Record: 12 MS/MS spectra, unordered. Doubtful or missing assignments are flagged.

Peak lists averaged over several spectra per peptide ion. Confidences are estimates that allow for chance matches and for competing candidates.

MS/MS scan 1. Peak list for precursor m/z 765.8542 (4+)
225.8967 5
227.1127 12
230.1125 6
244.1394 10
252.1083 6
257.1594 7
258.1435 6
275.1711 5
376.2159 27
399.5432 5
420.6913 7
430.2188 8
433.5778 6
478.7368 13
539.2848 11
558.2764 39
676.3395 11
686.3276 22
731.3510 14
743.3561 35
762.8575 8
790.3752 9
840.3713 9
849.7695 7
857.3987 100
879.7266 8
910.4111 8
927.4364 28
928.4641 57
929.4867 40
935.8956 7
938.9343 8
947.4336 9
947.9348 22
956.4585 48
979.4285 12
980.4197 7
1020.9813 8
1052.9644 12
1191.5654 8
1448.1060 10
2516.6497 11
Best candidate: SRWQQGNVFSC[Carbamidomethyl]SVM[Oxidation]HEALHNHYTQK
Certainty: probable, 85%
Other candidates: SRWQQGNVFSC[Carbamidomethyl]SVMH[Oxidation]EALHNHYTQK [unlikely, 15%]
Intensity explained: 76%
Annotated peaks for the first candidate:
227.1127,b(2)-NH3+
230.1125,int TQ
244.1394,b(2)+
252.1083,int HN
257.1594,y(2)-H2O+
258.1435,y(2)-NH3+
275.1711,y(2)+
376.2159,y(3)+
420.6913,b(7)-NH3++
430.2188,b(3)+
478.7368,b(8)++
539.2848,y(4)+
558.2764,b(4)+
676.3395,y(5)+
686.3276,b(5)+
743.3561,b(6)+
762.8575,y(12)++
790.3752,y(6)+
840.3713,b(7)-NH3+
857.3987,b(7)+
910.4111,y(7)-NH3+
927.4364,y(7)+
928.4641,a(8)+
947.4336,y(16)-CH4SO++
956.4585,b(8)+
979.4285,y(16)++
1052.9644,y(17)++

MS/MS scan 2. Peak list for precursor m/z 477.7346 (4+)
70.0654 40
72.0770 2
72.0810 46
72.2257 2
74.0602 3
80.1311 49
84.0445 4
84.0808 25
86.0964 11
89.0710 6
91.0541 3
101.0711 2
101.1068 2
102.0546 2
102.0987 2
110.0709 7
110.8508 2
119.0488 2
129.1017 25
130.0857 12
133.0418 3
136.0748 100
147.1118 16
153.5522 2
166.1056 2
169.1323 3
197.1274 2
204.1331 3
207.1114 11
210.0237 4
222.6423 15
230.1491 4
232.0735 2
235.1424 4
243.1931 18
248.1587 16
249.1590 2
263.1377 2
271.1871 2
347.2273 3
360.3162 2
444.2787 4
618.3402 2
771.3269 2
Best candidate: VYAC[Carbamidomethyl]EVTH[Oxidation]QGLSSP[Oxidation]VTK
Certainty: probable, 90%
Intensity explained: 70%
Annotated peaks:
70.0654,immonium P
72.0810,immonium V
74.0602,y(1)++
84.0445,immonium E-H2O
84.0808,immonium K-NH3
86.0964,immonium L/I
101.0711,immonium Q
101.1068,immonium K
102.0546,immonium E
110.0709,immonium H
129.1017,y(1)-H2O+
130.0857,y(1)-NH3+
133.0418,immonium C(cam)
136.0748,immonium Y
147.1118,y(1)+
230.1491,y(2)-H2O+
232.0735,int AC[Carbamidomethyl]
235.1424,a(2)+
248.1587,y(2)+
249.1590,y(2)+ isotope
263.1377,b(2)+
347.2273,y(3)+

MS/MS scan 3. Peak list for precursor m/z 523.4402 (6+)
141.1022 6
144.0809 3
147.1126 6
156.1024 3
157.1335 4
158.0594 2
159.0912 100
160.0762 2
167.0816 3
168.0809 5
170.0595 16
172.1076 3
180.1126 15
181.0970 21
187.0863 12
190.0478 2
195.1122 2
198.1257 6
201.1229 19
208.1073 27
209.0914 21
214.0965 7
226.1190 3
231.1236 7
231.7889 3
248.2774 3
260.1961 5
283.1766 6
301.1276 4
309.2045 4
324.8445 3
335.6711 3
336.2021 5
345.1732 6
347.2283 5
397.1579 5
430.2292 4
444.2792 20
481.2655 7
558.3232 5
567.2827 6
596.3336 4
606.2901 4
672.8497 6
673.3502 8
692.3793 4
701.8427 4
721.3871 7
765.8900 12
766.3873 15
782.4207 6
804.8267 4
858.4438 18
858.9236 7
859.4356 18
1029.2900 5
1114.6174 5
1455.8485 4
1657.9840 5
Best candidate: QPPGKALEWLADIWWDDKKHYNPSLK
Certainty: confident, 99%
Intensity explained: 63%
Annotated peaks:
147.1126,y(1)+
159.0912,immonium W
195.1122,int PP
198.1257,a(2)+
201.1229,int SL
208.1073,b(2)-H2O+
209.0914,b(2)-NH3+
226.1190,b(2)+
260.1961,y(2)+
283.1766,int PGK
301.1276,int HY
347.2283,y(3)+
444.2792,y(4)+
558.3232,y(5)+
596.3336,b(11)++
672.8497,y(11)++
673.3502,y(11)++ isotope
721.3871,y(6)+
765.8900,y(12)++
766.3873,y(12)++ isotope
858.4438,y(7)+
858.9236,y(13)++
859.4356,y(7)+ isotope
1114.6174,y(9)+

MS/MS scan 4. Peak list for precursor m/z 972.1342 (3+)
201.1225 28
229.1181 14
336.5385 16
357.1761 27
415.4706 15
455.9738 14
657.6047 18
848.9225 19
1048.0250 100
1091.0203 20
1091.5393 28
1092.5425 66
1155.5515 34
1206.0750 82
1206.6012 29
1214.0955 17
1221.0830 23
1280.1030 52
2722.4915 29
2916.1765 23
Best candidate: DIQM[Oxidation]TQSPSTLSASVGDRVTITCSASSR
Certainty: probable, 90%
Intensity explained: 33%
Annotated peaks:
201.1225,a(2)+
229.1181,b(2)+
357.1761,b(3)+
848.9225,y(17)++
1048.0250,y(21)++
1091.5393,y(22)++

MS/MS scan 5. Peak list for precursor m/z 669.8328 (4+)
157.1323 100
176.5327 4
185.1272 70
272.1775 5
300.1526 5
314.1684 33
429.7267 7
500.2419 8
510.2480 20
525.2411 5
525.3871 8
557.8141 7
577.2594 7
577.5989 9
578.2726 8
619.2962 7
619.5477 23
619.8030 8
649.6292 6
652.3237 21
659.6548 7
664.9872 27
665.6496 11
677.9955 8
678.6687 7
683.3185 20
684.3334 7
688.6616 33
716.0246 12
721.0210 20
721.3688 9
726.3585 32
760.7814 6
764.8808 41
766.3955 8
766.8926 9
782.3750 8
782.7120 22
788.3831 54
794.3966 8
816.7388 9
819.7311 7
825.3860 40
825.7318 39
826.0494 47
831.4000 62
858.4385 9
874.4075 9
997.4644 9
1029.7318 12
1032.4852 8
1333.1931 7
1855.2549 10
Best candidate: ALEWLADIW[Oxidation]WDDK[Oxidation]K[Oxidation]HYNPSLK
Certainty: possible, 40%
Other candidates: ALEWLADIWW[Oxidation]DDK[Oxidation]K[Oxidation]HYNPSLK [possible, 40%]; another sequence or form [unlikely, 20%]
Annotated peaks for the first candidate:
157.1323,a(2)+
185.1272,b(2)+
300.1526,int LAD
314.1684,b(3)+
429.7267,y(7)++
500.2419,b(4)+
664.9872,y(15)+++
688.6616,y(16)+++
721.3688,y(6)+
726.3585,y(17)+++
788.3831,y(18)+++
831.4000,y(19)+++
858.4385,y(7)+
874.4075,y(13)-NH3++
1032.4852,y(16)++

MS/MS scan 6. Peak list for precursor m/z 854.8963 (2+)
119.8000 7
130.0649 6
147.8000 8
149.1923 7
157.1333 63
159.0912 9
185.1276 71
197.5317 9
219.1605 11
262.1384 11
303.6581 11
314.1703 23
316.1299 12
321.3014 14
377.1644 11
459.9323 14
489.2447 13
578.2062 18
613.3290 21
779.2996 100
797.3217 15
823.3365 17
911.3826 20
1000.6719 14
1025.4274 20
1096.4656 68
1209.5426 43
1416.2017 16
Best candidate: ALEWLADIW[Oxidation]W[Oxidation]DDK[Oxidation]
Certainty: confident, 99%
Intensity explained: 71%
Annotated peaks:
157.1333,a(2)+
159.0912,immonium W
185.1276,b(2)+
314.1703,b(3)+
316.1299,int EW
578.2062,y(4)-NH3+
613.3290,b(5)+
779.2996,y(5)-H2O+
797.3217,y(5)+
1025.4274,y(7)+
1096.4656,y(8)+
1209.5426,y(9)+

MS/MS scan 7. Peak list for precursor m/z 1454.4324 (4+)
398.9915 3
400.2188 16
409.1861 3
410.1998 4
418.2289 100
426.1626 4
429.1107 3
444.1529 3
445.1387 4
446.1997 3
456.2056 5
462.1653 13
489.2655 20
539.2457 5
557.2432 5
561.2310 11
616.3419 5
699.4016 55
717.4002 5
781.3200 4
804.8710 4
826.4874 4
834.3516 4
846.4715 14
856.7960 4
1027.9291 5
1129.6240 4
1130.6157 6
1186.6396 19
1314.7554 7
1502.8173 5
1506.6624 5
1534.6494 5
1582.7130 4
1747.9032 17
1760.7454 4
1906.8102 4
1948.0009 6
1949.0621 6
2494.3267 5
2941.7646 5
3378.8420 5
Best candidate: VTNMDPADTATYYC[Carbamidomethyl]ARDM[Oxidation]IFNFYFDVWGQGTTVTVSSASTKGPSVFPLAPSSK
Certainty: possible, 55%
Other candidates: VTNMDPADTATYYC[Carbamidomethyl]ARDMIFNFYFDVW[Oxidation]GQGTTVTVSSASTKGPSVFPLAPSSK [unlikely, 25%]; VTNMDP[Oxidation]ADTATYYC[Carbamidomethyl]ARDMIFNFYFDVWGQGTTVTVSSASTKGPSVFPLAPSSK [unlikely, 5%]
Annotated peaks for the first candidate:
400.2188,y(4)-H2O+
409.1861,int FNF
418.2289,y(4)+
426.1626,int YFD
446.1997,b(4)+
456.2056,int PADTA
462.1653,int TNMD
489.2655,y(5)+
561.2310,b(5)+
616.3419,y(19)+++
699.4016,y(7)+
846.4715,y(8)+
1129.6240,y(11)+
1186.6396,y(12)+
1314.7554,y(13)+
1502.8173,y(15)+
1747.9032,y(18)+

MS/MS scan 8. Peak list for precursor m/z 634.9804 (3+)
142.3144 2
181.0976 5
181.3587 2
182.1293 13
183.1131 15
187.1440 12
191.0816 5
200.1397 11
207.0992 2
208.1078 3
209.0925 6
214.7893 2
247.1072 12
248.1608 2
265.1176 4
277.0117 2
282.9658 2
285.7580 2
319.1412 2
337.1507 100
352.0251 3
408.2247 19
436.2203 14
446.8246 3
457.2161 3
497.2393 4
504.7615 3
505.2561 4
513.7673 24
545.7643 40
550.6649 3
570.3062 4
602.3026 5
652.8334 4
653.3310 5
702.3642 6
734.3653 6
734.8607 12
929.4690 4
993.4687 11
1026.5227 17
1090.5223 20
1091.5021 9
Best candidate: E[Glu->pyro-Glu]PQVYTLPPSREEM[Oxidation]TK
Certainty: confident, 98%
Intensity explained: 75%
Annotated peaks:
181.0976,a(2)+
191.0816,b(2)-H2O+
209.0925,b(2)+
247.1072,int YT-H2O
248.1608,y(2)+
265.1176,int YT
319.1412,b(3)-H2O+
337.1507,b(3)+
408.2247,a(4)+
436.2203,b(4)+
497.2393,y(8)++
513.7673,y(9)-CH4SO++
545.7643,y(9)++
570.3062,y(10)-CH4SO++
602.3026,y(10)++
652.8334,y(11)++
653.3310,y(11)++ isotope
702.3642,y(12)-CH4SO++
734.3653,y(12)++
929.4690,y(8)-CH4SO+
993.4687,y(8)+
1026.5227,y(9)-CH4SO+
1090.5223,y(9)+

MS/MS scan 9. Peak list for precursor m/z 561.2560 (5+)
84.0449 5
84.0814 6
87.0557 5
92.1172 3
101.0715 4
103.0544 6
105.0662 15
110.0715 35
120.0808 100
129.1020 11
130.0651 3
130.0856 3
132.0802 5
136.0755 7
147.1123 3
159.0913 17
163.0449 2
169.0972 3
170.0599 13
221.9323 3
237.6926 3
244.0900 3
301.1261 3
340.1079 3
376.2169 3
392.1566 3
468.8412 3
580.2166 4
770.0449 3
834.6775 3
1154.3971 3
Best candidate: WQ[Deamidated]QGNVFSC[Carbamidomethyl]SVMHEALHNHYTQK
Certainty: unlikely, 15%
Other candidates: WQQ[Deamidated]GNVFSC[Carbamidomethyl]SVMHEALHNHYTQK [unlikely, 15%]; WQQGN[Deamidated]VFSC[Carbamidomethyl]SVMHEALHNHYTQK [unlikely, 15%]; WQQGNVFSC[Carbamidomethyl]SVMHEALHN[Deamidated]HYTQK [unlikely, 10%]; another sequence or form [possible, 45%]
Annotated peaks for the first candidate:
84.0449,immonium E-H2O
84.0814,immonium K-NH3
87.0557,immonium N
101.0715,immonium Q
110.0715,immonium H
120.0808,immonium F
129.1020,y(1)-H2O+
130.0856,y(1)-NH3+
136.0755,immonium Y
147.1123,y(1)+
159.0913,immonium W
301.1261,int HY
376.2169,y(3)+

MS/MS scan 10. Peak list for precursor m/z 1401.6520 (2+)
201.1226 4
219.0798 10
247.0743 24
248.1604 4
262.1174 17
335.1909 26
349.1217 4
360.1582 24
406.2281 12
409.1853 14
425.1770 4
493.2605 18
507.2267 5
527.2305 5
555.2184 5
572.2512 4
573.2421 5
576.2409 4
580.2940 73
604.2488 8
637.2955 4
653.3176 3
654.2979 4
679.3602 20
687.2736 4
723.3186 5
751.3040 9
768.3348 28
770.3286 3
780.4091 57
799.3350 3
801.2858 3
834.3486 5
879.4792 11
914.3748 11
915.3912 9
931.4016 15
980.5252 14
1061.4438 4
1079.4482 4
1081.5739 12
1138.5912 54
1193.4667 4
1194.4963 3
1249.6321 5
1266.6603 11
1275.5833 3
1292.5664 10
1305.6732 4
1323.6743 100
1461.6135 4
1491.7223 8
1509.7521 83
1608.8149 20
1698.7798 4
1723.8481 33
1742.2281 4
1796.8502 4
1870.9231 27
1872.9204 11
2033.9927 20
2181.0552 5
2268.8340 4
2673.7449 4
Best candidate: DMIFN[Deamidated]FYFDVWGQGTTVTVSSASTK
Certainty: confident, 99%
Intensity explained: 79%
Annotated peaks:
201.1226,int TV
219.0798,a(2)+
247.0743,b(2)+
248.1604,y(2)+
335.1909,y(3)+
360.1582,b(3)+
406.2281,y(4)+
493.2605,y(5)+
507.2267,b(4)+
573.2421,int FN[Deamidated]FY
580.2940,y(6)+
604.2488,b(5)-H2O+
679.3602,y(7)+
751.3040,b(6)-H2O+
780.4091,y(8)+
879.4792,y(9)+
914.3748,b(7)-H2O+
915.3912,b(7)-H2O+ isotope
980.5252,y(10)+
1061.4438,b(8)-H2O+
1079.4482,b(8)+
1081.5739,y(11)+
1138.5912,y(12)+
1249.6321,y(13)-NH3+
1266.6603,y(13)+
1305.6732,y(14)-H2O+
1323.6743,y(14)+
1461.6135,b(11)-H2O+
1509.7521,y(15)+
1608.8149,y(16)+
1723.8481,y(17)+
1870.9231,y(18)+
2033.9927,y(19)+
2181.0552,y(20)+

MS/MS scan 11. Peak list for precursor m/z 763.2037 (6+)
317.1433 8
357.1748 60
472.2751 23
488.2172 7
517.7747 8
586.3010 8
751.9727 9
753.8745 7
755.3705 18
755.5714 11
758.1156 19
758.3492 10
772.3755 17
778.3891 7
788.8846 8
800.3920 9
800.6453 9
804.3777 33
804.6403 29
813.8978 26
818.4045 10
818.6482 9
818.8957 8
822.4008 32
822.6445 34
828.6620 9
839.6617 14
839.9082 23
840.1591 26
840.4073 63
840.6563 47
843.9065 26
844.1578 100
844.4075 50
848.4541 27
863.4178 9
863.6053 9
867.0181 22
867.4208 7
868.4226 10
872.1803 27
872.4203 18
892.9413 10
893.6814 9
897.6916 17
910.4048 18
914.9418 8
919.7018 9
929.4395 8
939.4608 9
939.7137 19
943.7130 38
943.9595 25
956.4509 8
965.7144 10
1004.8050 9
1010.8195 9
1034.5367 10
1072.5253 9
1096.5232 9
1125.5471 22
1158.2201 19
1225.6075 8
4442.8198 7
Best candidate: DIQMTQSPSTLSASVGDRVTITC[Carbamidomethyl]SASSRVGYM[Oxidation]HWYQQKPGK
Certainty: possible, 50%
Other candidates: another sequence or form [possible, 50%]
Annotated peaks:
357.1748,b(3)+
488.2172,b(4)+
517.7747,y(8)++
586.3010,y(9)++
848.4541,y(7)+
929.4395,b(18)-NH3++
1034.5367,y(8)+

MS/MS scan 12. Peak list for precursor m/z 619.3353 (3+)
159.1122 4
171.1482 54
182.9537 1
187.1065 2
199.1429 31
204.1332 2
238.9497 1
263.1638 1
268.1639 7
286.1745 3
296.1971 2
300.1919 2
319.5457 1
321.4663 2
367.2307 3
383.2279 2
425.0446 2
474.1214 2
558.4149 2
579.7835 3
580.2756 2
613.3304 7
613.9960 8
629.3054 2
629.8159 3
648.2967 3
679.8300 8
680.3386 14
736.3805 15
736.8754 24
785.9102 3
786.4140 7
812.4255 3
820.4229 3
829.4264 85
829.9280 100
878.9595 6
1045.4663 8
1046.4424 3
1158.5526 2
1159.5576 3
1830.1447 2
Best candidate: VVSVLTVLH[Oxidation]QDW[Oxidation]LNGK[Oxidation]
Certainty: confident, 99%
Intensity explained: 87%
Annotated peaks:
159.1122,int VS-CO
171.1482,a(2)+
187.1065,int VS
199.1429,b(2)+
268.1639,b(3)-H2O+
286.1745,b(3)+
300.1919,int SVL
367.2307,b(4)-H2O+
579.7835,y(9)++
580.2756,y(9)++ isotope
613.3304,prec-H2O+++
629.3054,y(10)++
629.8159,y(10)++ isotope
679.8300,y(11)++
736.3805,y(12)++
736.8754,y(12)++ isotope
785.9102,y(13)++
820.4229,y(14)-H2O++
829.4264,y(14)++
829.9280,y(14)++ isotope
878.9595,y(15)++
1045.4663,y(8)+
1158.5526,y(9)+
1159.5576,y(9)+ isotope

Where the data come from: MS2 fragmentation method: HCD.